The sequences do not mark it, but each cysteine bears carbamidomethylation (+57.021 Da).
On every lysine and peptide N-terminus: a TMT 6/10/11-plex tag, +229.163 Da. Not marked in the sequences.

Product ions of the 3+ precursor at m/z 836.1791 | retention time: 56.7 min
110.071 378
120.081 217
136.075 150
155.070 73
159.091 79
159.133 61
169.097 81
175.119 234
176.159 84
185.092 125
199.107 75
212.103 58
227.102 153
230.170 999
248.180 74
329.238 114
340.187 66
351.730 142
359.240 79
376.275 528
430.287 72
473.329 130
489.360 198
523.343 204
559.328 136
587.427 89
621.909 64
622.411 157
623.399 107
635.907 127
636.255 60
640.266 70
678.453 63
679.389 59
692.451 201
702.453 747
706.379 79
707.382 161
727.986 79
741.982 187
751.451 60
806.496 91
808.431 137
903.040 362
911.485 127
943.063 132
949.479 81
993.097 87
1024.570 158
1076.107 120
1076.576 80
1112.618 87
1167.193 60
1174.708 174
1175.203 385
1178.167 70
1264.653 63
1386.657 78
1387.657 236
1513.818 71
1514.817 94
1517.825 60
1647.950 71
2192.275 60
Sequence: KDPNKLVLCEVFK - confident
Precursor mass error: -0.4 ppm | Backbone bonds with an ion: 10 of 12 | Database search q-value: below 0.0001 | Protein: Glutamine synthetase (Glul, P15105) | Organism: Mus musculus | Precursor neutral mass: 2505.515 Da
Peak identities: 376.275 y1; 523.343 y2; 622.411 y3; 751.451 y4; 911.485 y5; 1024.570 y6; 903.040 y11²⁺; 587.427 b1; 702.453 b2; 351.730 b2²⁺; 635.907 b5²⁺; 692.451 b6²⁺; 741.982 b7²⁺; 943.063 b10²⁺; 120.081 immonium F; 230.170 tag ion

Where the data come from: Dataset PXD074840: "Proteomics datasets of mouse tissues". Taxon: Mus musculus. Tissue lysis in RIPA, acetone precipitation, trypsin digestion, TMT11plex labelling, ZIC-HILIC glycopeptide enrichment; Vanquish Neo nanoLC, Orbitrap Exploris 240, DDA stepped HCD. Experimental condition: strain: C57BL/6N; sex: male and female mixed in TMT set. Protease: trypsin. How were the spectra acquired? On Orbitrap Exploris 240, using HCD.